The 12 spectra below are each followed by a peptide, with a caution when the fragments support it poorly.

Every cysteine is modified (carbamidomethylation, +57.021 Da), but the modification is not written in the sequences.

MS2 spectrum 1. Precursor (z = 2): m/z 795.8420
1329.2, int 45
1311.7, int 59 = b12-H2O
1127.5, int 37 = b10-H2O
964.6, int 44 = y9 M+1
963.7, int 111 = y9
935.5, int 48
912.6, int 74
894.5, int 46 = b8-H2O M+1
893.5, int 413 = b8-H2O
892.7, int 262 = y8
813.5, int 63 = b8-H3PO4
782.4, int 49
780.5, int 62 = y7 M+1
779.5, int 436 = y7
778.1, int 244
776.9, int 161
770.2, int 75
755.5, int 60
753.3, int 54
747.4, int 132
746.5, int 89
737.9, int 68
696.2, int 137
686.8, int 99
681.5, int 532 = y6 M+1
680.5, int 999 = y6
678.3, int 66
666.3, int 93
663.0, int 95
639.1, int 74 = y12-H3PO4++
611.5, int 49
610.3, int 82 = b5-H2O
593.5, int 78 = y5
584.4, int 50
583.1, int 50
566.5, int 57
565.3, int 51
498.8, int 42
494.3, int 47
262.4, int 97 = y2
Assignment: ESS[Phospho]DEALVSM[Oxidation]LASR, about even; else ES[Phospho]SDEALVSM[Oxidation]LASR, about even
The doubt is over which residue is modified.

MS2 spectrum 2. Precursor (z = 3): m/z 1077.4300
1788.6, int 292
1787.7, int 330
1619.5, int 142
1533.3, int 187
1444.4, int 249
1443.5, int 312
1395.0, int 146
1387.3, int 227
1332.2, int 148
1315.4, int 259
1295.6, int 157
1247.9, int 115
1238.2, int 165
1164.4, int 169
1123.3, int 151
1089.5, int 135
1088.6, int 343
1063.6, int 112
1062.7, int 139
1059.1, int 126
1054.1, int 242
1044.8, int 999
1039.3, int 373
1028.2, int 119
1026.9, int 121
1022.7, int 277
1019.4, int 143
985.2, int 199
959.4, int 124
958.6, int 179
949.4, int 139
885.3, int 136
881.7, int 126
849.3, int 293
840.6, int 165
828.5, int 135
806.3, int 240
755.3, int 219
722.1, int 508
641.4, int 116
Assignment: not identified

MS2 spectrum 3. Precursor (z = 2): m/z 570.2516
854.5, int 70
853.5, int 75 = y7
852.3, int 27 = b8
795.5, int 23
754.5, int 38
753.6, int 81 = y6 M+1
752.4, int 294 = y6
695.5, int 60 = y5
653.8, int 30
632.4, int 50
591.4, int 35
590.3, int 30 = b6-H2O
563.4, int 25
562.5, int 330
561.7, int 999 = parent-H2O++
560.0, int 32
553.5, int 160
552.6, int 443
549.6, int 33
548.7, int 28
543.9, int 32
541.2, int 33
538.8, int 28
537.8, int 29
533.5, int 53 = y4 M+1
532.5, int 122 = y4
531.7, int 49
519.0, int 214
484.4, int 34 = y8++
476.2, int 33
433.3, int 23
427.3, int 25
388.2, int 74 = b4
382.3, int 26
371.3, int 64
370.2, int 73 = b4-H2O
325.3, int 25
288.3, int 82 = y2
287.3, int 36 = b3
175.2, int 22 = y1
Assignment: N[Deamidated]GNTGYDEIR, highly likely
Mods: deamidation on N1 | Source protein: Transketolase-1, chloroplastic (TKL-1, Q8RWV0) | Position in protein: 295-304 | Order not shown by the fragments: N1-G2, D7-E8

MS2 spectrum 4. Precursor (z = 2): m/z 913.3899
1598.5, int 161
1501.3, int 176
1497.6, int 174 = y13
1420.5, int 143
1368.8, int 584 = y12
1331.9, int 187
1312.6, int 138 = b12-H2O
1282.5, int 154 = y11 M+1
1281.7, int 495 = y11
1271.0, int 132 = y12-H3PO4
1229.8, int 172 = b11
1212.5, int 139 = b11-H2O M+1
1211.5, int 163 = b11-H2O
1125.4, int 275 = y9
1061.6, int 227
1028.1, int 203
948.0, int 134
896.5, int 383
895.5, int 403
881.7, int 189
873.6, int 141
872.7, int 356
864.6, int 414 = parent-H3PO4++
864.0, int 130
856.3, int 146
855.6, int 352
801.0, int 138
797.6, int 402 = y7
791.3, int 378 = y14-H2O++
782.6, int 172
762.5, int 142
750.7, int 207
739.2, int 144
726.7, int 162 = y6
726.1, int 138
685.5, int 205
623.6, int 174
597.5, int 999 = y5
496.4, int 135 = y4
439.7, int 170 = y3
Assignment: VQTESGVM[Oxidation]T[Phospho]AETGTYR, almost certain
Mods: oxidation on M8 and phosphorylation on T9 | Source protein: Serine/threonine-protein kinase STY17 (STY17, Q8RWL6) | Position in protein: 437-452 | Order not shown by the fragments: V1-T3, G6-V7, M8-T9, T14-R16

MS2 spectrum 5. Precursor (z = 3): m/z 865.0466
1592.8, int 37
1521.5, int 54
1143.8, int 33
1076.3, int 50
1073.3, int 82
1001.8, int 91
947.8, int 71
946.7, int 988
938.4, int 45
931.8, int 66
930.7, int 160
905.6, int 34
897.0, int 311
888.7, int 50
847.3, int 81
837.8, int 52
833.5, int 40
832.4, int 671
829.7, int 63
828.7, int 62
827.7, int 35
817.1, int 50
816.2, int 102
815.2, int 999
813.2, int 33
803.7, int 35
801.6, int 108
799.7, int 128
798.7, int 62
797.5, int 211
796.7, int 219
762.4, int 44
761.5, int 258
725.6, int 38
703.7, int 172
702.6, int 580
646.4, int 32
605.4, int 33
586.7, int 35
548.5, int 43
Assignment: unknown

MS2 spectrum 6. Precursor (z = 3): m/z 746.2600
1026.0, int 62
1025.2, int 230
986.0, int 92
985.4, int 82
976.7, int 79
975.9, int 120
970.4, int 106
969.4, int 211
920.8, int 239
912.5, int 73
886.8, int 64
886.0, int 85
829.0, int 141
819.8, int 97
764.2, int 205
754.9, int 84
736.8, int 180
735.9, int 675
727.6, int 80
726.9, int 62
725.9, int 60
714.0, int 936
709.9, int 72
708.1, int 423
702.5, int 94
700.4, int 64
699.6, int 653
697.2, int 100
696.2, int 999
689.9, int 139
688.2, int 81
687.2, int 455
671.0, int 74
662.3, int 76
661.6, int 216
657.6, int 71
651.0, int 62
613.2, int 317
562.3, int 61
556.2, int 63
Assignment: unknown

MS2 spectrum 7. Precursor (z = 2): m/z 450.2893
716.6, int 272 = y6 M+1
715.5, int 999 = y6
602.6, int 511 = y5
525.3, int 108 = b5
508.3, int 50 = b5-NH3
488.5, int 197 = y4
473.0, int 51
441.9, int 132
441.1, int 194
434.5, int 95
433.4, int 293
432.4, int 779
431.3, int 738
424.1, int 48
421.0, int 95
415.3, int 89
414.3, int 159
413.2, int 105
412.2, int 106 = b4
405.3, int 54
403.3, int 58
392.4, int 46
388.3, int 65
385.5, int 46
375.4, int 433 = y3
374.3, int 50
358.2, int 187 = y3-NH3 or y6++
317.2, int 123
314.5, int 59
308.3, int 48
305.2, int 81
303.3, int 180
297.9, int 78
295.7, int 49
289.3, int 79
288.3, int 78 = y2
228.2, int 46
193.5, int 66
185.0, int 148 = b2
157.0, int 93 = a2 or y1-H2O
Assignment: AILNLSLR, highly likely
Mods: none | Order not shown by the fragments: A1-I2, L7-R8

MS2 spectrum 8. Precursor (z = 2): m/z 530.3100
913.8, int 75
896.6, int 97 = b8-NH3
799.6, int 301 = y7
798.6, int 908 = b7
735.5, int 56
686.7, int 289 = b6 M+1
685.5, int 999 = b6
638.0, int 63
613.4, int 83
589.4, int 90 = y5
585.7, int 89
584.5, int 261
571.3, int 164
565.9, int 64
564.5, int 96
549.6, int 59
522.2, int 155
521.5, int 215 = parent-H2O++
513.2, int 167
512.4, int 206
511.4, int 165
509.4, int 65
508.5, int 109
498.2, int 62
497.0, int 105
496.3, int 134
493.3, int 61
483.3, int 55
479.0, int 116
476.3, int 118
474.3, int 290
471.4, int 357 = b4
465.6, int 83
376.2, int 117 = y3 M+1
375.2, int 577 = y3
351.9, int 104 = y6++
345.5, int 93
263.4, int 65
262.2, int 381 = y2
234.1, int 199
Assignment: LFPIVN[Deamidated]IN[Deamidated]K, highly likely
Mods: deamidation on N6 and deamidation on N8 | Order not shown by the fragments: L1-F2, V5-N6, N8-K9

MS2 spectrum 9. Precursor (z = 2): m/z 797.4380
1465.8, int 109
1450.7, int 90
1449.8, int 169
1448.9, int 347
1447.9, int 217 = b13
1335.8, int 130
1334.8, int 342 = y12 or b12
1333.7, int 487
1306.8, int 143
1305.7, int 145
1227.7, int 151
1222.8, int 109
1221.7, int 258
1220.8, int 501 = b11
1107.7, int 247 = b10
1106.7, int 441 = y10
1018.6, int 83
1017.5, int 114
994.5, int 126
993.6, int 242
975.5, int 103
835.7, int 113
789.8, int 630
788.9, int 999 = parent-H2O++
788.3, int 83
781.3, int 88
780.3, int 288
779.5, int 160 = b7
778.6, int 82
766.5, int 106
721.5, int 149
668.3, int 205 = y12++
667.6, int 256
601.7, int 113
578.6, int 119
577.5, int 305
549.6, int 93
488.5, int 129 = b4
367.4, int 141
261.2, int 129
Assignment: CVLN[Deamidated]PPPQSLLNLK, more likely than not; else CVLNPPPQSLLN[Deamidated]LK, less likely
The doubt is over which residue is modified.

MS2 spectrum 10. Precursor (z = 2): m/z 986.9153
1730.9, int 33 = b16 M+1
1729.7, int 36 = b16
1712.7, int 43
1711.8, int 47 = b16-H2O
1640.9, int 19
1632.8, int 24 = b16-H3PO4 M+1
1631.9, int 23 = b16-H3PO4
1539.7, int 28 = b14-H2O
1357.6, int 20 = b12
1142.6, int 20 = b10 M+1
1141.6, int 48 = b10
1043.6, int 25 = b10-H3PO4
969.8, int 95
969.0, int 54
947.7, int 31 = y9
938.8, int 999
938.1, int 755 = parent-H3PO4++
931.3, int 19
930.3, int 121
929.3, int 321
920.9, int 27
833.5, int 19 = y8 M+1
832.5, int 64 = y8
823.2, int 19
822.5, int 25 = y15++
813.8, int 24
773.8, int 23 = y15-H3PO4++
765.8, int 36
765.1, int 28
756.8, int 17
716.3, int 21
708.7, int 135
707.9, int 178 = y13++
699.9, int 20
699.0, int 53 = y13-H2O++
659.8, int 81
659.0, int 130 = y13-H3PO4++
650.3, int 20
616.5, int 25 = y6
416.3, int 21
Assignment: [Acetyl]-ASENN[Deamidated]GS[Phospho]RSDSESITAPK, about even; else [Acetyl]-ASENN[Deamidated]GSRS[Phospho]DSESITAPK, about even
The doubt is over which residue is modified.
Source protein: GDP-mannose 4,6 dehydratase 2 (MUR1, P93031) | Position in protein: 2-19

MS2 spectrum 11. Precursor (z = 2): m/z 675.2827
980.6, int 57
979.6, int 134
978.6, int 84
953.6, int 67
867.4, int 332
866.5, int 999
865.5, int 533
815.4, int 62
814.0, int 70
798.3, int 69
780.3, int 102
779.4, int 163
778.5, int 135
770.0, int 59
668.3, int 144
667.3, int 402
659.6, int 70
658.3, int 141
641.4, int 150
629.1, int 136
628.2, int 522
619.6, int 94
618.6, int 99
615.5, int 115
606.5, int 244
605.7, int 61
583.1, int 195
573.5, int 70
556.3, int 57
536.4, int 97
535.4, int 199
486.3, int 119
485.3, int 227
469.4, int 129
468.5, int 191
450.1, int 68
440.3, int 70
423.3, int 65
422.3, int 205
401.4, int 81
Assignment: none found

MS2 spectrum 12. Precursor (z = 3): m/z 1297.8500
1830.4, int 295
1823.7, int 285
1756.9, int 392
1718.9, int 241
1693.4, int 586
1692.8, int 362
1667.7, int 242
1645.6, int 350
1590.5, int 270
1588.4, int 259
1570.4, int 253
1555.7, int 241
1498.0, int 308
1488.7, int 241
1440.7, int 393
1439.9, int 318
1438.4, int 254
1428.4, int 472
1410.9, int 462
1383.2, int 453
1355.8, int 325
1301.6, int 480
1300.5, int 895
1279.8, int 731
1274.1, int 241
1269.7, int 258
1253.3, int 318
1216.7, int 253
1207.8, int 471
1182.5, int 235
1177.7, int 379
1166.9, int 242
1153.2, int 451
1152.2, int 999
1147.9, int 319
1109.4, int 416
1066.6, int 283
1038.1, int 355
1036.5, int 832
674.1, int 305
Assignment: unassigned

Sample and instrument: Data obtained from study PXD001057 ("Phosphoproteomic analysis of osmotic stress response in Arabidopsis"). This sample is of Arabidopsis thaliana origin. The study identifies Arabidopsis proteins whose phosphorylation changes quickly after hyperosmotic stress (5 min of 0.3 M mannitol). Discovery runs used reciprocal 15N metabolic labeling, each run mixing a treated and a control sample. SCX fractions of the soluble fraction were TiO2-enriched and analysed on an LTQ Orbitrap; targeted SRM validation was done separately. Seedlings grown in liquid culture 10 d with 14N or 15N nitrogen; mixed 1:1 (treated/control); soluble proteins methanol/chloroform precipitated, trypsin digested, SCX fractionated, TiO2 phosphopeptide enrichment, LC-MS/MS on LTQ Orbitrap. The measurements were made on LTQ Orbitrap. The fragment scans are low resolution (about ±0.5 m/z).